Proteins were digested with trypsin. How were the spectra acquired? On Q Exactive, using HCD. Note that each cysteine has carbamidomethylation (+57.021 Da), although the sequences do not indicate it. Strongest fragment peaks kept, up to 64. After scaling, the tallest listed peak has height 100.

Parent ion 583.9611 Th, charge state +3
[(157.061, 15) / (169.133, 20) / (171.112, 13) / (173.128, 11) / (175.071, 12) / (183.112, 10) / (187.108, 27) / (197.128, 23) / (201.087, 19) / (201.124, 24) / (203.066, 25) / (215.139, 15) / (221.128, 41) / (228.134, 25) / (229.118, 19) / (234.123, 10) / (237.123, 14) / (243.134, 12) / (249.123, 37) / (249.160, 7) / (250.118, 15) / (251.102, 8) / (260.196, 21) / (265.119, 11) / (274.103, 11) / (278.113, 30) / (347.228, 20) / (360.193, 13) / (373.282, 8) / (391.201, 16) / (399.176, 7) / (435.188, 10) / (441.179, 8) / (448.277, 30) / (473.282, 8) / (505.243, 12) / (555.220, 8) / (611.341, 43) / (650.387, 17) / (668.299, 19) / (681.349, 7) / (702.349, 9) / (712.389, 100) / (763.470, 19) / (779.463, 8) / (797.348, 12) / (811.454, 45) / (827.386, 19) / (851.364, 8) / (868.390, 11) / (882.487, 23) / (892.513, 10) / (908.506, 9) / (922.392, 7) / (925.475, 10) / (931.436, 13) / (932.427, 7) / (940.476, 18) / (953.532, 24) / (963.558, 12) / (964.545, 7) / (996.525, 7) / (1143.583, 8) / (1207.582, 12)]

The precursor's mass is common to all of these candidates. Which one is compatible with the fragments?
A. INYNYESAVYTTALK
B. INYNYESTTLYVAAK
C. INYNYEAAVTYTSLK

Pick C, INYNYEAAVTYTSLK. Per candidate, the matched b and y ions number 7 for A, 6 for B and 14 for C.

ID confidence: high, 99%
Fragment matches: 260.20 [y2] | 347.23 [y3] | 448.28 [y4] | 611.34 [y5] | 712.39 [y6] | 811.45 [y7] | 882.49 [y8] | 953.53 [y9] | 228.13 [b2] | 391.20 [b3] | 505.24 [b4] | 668.30 [b5] | 797.35 [b6] | 868.39 [b7] | 851.36 [b7-NH3] | 922.39 [b8-NH3] | 435.19 [YEAA internal] | 441.18 [YNY internal] | 555.22 [NYNY internal]